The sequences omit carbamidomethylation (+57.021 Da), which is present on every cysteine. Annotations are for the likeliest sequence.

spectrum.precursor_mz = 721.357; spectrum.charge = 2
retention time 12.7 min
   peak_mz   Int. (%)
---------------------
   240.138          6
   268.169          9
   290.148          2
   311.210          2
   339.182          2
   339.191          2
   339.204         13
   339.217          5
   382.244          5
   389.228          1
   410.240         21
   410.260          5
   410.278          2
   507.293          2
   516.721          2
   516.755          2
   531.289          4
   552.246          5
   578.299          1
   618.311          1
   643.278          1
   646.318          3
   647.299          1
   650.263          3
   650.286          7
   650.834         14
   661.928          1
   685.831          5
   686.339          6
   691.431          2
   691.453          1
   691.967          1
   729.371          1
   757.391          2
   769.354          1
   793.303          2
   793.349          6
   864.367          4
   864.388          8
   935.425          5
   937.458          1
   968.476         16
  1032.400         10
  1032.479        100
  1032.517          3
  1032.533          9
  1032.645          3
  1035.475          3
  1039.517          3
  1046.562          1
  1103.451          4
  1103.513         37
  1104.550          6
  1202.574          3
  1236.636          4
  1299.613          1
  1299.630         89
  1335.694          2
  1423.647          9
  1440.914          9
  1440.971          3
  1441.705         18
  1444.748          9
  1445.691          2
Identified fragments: 290.148 is y2 +DR, 531.289 is y5 +AAV, 646.318 is y6 +D, 793.349 is y7 +M(ox), 864.388 is y8 +A, 935.425 is y9 +A, 1032.479 is y10 +P, 1103.513 is y11 +A, 1202.574 is y12 +V, 1299.630 is y13 +P, 685.831 is y14^2+ +A, 240.138 is b3 +AAP, 339.204 is b4 +V, 410.240 is b5 +A, 507.293 is b6 +P, 968.476 is y10-64, 1039.517 is y11-64, 311.210 is a4, 382.244 is a5, 1441.705 is parent, 686.339 is y14^2+ 13C
Shortlist:
* AAPVAPAAM(ox)DAAVDR [confident, 99%]
PTMs: oxidation on M9
Elemental formula: C60H100N18O21S
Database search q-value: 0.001
Precursor neutral mass: 1440.699 Da
Specificity: one end was not made by the enzyme
Order not fixed by the main ion series: A11-V13, D14-R15

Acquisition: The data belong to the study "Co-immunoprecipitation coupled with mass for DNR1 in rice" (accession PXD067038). The sample was prepared from Oryza sativa. Experimental condition: strain: Zhonghua 11; genotype: pAct::DNR1-Flag transgenic; treatment: anti-Flag co-immunoprecipitation of DNR1-Flag; extract: anti-Flag immunoprecipitate, gel band. Digestion was done with trypsin. Tandem mass spectra were obtained on autoflex by means of CID fragmentation.